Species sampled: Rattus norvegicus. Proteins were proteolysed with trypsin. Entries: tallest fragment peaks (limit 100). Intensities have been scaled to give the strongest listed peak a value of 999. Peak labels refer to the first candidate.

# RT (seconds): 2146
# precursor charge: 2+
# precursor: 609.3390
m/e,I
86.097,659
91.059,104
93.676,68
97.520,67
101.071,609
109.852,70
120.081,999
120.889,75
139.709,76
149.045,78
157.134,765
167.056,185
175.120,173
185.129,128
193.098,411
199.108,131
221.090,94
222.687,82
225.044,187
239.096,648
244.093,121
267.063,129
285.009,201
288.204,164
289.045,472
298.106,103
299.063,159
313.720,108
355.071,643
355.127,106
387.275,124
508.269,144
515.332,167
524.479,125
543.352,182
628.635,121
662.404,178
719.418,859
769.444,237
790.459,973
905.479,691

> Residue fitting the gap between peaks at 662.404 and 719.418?
The distance between the peaks is 57.014, which fits the residue mass of glycine (G), 57.021.

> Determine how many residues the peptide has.
It contains 11 residues.

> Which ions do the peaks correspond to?
imm. L/I at 86.097 | imm. Q at 101.071 | imm. F at 120.081 | a2+ at 157.134 | y1+ at 175.120 | b2+ at 185.129 | int(QD) at 244.093 | y2+ at 288.204 | y3+ at 387.275 | y9-H2O++ at 508.269 | y4+ at 515.332 | y5+ at 662.404 | y6+ at 719.418 | y7+ at 790.459 | y8+ at 905.479

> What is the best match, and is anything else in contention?
AIQDAGFQVLR (0.99)

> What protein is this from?
Similar to indolethylamine N-methyltransferase, isoform CRA_a (Inmt, A6K0X3), residues 225 to 235.

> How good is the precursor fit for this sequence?
Taking 609.3355 as the calculated m/z, the error equals +5.8 ppm.